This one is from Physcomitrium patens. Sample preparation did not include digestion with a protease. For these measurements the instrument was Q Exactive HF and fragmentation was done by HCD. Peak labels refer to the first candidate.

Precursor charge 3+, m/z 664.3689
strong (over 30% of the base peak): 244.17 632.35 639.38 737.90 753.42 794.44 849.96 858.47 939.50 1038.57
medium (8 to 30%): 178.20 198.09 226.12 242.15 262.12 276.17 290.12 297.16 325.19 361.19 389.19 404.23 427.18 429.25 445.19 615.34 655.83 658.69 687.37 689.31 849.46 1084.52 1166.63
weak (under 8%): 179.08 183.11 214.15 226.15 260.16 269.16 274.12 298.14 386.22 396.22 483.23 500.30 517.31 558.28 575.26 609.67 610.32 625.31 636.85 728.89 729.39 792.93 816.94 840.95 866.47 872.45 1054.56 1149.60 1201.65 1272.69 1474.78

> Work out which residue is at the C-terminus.
The residue is leucine or isoleucine (L/I).

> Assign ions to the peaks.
{"242.15": "y2-H2O", "260.16": "y2", "276.17": "b2", "386.22": "b3-H2O", "404.23": "b3", "500.30": "y8(2+)", "517.31": "b4", "610.32": "b11(2+)", "615.34": "y16(3+)", "636.85": "y11(2+)", "658.69": "prec-NH3(3+)", "687.37": "y12(2+)", "728.89": "y13-H2O(2+)", "729.39": "y13-H2O(2+) M+1", "737.90": "y13(2+)", "794.44": "y14(2+)", "816.94": "b14(2+)", "849.46": "y15-H2O(2+)", "849.96": "y15-NH3(2+)", "858.47": "y15(2+)", "866.47": "b15(2+)", "1201.65": "y10", "1272.69": "y11", "1474.78": "y13"}

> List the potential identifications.
FKQITTASDNLRKEVQL (secure)